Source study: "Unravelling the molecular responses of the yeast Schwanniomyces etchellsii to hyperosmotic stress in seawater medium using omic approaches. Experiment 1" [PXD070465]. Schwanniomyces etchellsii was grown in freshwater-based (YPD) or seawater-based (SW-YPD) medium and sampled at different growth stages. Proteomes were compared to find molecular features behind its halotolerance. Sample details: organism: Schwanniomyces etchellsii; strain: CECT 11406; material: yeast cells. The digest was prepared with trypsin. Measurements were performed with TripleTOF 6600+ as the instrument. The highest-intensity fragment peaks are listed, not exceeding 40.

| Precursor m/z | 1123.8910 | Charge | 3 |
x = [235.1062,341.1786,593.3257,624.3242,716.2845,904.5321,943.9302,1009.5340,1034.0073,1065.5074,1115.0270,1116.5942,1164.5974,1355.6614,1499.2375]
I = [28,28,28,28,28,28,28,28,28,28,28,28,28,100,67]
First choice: AISTSTVGPLDVVMLPEC[+57.0215]FNSPYAVDQFRR
Probability: 60%
Runners-up: none
Precursor neutral mass: 3368.651 Da
Ion assignments:
  1065.5074 y17^2
  1115.0270 y18^2
  1355.6614 y23^2
  1499.2375 y26^2
  235.1062 internal YA